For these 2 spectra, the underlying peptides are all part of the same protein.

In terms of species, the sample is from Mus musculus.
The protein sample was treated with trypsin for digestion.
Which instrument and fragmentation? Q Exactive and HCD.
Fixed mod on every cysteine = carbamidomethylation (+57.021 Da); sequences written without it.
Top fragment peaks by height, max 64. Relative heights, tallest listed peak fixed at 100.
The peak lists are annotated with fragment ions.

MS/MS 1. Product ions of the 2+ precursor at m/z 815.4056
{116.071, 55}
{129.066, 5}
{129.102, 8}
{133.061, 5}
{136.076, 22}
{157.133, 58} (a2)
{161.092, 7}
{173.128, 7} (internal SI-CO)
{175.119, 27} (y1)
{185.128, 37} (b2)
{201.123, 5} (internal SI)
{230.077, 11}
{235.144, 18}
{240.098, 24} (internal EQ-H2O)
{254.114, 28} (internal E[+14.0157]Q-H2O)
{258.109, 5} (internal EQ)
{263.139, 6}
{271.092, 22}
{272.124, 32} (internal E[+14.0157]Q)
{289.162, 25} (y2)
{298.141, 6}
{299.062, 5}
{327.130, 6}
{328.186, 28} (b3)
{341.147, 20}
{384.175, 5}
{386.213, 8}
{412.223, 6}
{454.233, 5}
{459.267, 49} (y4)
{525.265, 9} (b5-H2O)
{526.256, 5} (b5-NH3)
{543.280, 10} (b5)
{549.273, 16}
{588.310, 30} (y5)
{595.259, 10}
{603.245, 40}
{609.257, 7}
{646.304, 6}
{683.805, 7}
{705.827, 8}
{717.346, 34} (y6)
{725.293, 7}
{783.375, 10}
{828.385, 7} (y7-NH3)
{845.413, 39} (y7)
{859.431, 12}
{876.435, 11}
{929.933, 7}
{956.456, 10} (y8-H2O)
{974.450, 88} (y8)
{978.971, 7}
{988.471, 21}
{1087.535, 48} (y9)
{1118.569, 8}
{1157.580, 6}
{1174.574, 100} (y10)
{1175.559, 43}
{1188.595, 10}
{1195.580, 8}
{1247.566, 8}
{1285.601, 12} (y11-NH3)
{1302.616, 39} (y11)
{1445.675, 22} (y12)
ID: AIE[+14.0157]QSIEQEEGLNR [fairly confident]

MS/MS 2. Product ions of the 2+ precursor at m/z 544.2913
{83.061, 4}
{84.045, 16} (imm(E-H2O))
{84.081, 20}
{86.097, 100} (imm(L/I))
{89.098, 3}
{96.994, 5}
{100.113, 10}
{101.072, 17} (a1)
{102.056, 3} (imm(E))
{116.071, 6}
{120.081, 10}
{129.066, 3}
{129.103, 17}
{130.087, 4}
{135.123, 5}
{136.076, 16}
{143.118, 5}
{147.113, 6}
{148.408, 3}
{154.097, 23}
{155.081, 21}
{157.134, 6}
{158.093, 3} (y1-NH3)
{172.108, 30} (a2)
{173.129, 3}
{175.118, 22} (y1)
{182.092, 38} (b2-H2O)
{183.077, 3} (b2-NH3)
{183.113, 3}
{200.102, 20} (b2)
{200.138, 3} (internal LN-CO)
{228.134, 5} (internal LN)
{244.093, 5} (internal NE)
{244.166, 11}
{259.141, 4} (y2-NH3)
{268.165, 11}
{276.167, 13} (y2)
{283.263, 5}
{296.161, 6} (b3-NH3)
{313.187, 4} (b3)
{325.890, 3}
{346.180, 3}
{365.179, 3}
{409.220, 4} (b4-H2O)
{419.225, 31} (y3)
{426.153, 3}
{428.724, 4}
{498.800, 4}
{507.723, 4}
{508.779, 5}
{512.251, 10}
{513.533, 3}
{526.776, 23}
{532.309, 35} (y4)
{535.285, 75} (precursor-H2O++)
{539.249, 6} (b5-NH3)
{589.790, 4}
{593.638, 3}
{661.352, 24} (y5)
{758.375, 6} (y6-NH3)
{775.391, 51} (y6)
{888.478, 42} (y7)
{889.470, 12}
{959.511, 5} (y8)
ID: QALNEIE[+14.0157]TR [fairly confident]

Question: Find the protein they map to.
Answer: Syntaxin-1B (Stx1b, P61264).

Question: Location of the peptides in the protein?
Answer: AIEQSIEQEEGLNR (94-107), QALNEIETR (189-197).

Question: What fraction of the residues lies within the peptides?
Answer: They cover 23 of 288 residues (8%).